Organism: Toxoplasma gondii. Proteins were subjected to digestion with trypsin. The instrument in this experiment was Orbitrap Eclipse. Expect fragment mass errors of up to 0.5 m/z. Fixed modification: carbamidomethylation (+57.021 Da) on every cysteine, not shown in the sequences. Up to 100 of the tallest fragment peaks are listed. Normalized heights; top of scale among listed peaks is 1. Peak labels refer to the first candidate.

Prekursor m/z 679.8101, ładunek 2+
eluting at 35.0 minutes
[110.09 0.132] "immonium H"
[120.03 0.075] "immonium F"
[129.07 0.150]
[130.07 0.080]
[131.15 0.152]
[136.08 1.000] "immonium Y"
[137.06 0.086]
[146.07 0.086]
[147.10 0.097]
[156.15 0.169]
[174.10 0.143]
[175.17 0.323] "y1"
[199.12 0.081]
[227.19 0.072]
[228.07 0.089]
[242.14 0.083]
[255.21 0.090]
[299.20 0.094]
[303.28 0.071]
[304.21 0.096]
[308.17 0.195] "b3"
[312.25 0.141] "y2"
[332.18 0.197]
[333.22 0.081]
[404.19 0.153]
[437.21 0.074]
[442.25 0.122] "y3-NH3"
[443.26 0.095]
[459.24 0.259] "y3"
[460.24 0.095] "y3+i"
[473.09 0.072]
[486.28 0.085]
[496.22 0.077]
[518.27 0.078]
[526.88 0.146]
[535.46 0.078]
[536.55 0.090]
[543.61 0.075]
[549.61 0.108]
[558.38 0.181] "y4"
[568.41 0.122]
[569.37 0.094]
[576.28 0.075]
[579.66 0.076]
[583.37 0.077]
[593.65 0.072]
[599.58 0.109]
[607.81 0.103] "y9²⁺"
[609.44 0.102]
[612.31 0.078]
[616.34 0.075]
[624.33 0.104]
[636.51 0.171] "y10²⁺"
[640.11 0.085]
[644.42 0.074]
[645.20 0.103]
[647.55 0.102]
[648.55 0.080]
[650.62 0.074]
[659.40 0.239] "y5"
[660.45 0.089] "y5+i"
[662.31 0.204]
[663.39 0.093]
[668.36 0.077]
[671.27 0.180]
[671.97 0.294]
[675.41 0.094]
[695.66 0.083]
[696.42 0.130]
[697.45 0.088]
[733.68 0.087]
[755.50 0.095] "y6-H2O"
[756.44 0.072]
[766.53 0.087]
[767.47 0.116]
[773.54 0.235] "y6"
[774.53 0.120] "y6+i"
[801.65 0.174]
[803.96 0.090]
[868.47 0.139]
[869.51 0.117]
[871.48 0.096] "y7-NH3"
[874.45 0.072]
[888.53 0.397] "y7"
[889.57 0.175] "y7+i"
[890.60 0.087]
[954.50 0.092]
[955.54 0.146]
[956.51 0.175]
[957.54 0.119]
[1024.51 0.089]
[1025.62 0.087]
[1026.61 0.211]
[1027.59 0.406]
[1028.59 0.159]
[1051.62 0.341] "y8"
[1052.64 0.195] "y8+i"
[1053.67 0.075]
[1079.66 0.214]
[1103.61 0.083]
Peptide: SGYYDNTVFHR
Match confidence: 99%
Next best: none close
Molecular formula: C61H83N17O19; Calculated monoisotopic mass: 1357.6051 Da; Intensity explained: 35%; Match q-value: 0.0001; Measured neutral mass: 1357.606 Da; Stretches of unproven order: none